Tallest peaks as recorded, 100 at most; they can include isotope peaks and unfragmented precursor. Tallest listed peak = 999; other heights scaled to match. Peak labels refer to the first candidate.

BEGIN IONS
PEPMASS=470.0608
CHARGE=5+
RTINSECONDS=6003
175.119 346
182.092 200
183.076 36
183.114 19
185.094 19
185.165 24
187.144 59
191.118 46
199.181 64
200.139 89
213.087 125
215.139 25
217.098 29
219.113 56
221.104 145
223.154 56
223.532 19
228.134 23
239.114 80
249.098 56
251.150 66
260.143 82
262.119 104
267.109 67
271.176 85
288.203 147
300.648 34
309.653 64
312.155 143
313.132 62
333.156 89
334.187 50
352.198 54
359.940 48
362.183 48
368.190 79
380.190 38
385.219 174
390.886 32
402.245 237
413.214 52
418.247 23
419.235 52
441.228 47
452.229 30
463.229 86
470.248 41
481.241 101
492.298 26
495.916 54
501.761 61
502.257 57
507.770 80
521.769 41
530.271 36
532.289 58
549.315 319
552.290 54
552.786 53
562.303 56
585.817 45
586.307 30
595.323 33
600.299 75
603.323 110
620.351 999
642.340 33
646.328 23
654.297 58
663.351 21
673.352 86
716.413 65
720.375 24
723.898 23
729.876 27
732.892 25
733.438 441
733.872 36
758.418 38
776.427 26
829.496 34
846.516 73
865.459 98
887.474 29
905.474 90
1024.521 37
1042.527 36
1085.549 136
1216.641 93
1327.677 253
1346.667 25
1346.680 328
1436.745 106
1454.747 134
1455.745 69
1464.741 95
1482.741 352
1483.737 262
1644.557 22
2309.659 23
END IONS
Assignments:
ion	m/z
y1	175.119
y2	288.203
y3	402.245
y4	549.315
y5	620.351
y6	733.438
y7	846.516
y8(2+)	492.298
y2-17	271.176
y3-17	385.219
y4-17	532.289
y5-17	603.323
y6-17	716.413
y7-17	829.496
y12-17(2+)	723.898
y15-17(2+)	887.474
b2-18	182.092
b2-17	183.076
b3-18	313.132
b4-18	441.228
b6-17	654.297
b8-18	865.459
b9-18(2+)	501.761
b9-17(2+)	502.257
b10-18(2+)	552.290
b11-18	1216.641
b12-17	1346.680
b12-18(2+)	673.352
b13-18	1482.741
int. PD-28	185.094
int. TL-28	187.144
int. AF-28	191.118
int. NI-28	200.139
int. PD	213.087
int. TL	215.139
int. AF	219.113
int. HT-18	221.104
int. IH-28	223.154
int. NI	228.134
int. HT	239.114
int. EH-18	249.098
int. IH	251.150
int. MK	260.143
int. FN	262.119
int. EH	267.109
int. PDV	312.155
int. AFN	333.156
int. IHT-18	334.187
int. IHT	352.198
int. LEH-18	362.183
int. LEH	380.190
int. HTLE	481.241
b13-18 iso1	1483.737
ID: QAMKPDVIHTLEHLLAFNIR (strong)
Modified residues: none | Formula: C106H172N30O28S | Monoisotopic mass: 2345.2678 Da | Precursor mass error: -0.1 ppm | Intensity explained: 73% | Bonds covered: 8 of 19 | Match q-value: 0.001 | Protein match: S-ribosylhomocysteine lyase (luxS, A0A0B6AFJ2) | Protein positions: 46-65 | Observed mass: 2345.268 Da | Order not fixed by the main ion series: Q1-E12

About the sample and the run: organism=Priestia megaterium NBRC 15308 = ATCC 14581. Recorded for this sample: strain: NBRC 15308 (ATCC 14581). Cleaved with trypsin. Acquisition instrument: Q Exactive.